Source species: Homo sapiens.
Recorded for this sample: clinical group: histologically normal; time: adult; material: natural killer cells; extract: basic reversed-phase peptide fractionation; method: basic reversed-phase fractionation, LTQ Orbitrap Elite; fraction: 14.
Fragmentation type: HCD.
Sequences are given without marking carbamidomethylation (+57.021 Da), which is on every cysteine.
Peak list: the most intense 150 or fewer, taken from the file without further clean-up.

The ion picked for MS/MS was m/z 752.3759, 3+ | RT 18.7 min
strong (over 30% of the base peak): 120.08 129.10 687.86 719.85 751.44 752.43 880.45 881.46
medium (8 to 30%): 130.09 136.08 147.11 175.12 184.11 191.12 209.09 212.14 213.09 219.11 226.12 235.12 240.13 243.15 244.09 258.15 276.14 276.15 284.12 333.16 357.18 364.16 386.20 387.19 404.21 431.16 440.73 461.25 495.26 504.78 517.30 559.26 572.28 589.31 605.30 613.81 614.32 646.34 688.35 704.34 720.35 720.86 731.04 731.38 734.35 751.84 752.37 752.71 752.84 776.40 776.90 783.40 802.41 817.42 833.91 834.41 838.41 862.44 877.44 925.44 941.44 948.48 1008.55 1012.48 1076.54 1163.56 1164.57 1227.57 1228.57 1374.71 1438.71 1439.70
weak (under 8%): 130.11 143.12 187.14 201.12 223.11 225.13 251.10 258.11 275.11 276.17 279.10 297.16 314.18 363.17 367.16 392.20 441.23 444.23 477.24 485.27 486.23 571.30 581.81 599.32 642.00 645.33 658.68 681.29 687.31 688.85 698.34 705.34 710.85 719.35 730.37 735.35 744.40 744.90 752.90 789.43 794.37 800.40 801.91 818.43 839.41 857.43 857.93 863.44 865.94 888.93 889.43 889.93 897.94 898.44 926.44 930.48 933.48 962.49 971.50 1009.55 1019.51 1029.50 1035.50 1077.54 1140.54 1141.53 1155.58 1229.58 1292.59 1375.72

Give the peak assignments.
Imm-F: 120.08
y1-18: 129.10
y1-17: 130.09
y1-18 isotope: 130.11
y1: 147.11
a2: 191.12
int. PD: 213.09
b2: 219.11
int. PH: 235.12
int. NK: 243.15
int. QD: 244.09
int. QE: 258.11
y2-18: 258.15
int. M[Oxidation]K: 276.14
y2: 276.15
int. PDA: 284.12
int. ANK: 314.18
b3: 333.16
int. QDL: 357.18
int. PHE: 364.16
y3-18: 386.20
y3-17: 387.19
y6^2: 392.20
y3: 404.21
int. PDAM[Oxidation]: 431.16
y7^2: 440.73
y7^2 isotope: 441.23
b4-17: 444.23
b4: 461.25
int. PHEI: 477.24
int. KQDL: 485.27
int. NKQD: 486.23
y8^2: 504.78
y4: 517.30
int. PDAM[Oxidation]K: 559.26
b5-18: 571.30
b5-17: 572.28
y10-64^2: 581.81
b5: 589.31
y10-17^2: 605.30
y10^2: 613.81
y10^2 isotope: 614.32
y5: 646.34
b6-17: 687.31
y12-64^2: 687.86
y12-64^2 isotope: 688.35
y12-64^2 2nd isotope: 688.85
b6: 704.34
b6 isotope: 705.34
y12-18^2: 710.85
y12^2: 719.85
y12^2 isotope: 720.35
y12^2 2nd isotope: 720.86
prec-64^3: 731.04
prec-64^3 isotope: 731.38
int. PHEIQE: 734.35
int. PHEIQE isotope: 735.35
y13-64^2: 744.40
y13-64^2 isotope: 744.90
y13^2: 776.40
y13^2 isotope: 776.90
y6: 783.40
a7: 789.43
b7-17: 800.40
y14-64^2: 801.91
y14-64^2 isotope: 802.41
b7: 817.42
b7 isotope: 818.43
y14^2: 833.91
y14^2 isotope: 834.41
y7-18: 862.44
y7-18 isotope: 863.44
y15-64^2: 865.94
y7: 880.45
y7 isotope: 881.46
y15-18^2: 888.93
y15-17^2: 889.43
y15-17^2 isotope: 889.93
y15^2: 897.94
y15^2 isotope: 898.44
y8: 1008.55
y8 isotope: 1009.55
b9-17: 1012.48
b9: 1029.50
y9: 1155.58
y12-64: 1374.71
y12-64 isotope: 1375.72
y12: 1438.71
y12 isotope: 1439.70

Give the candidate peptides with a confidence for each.
FANKQDLPDAM[Oxidation]KPHEIQEK
Est. probability: 99%

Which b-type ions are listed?
b2, b3, b4, b5, b6, b7 and b9.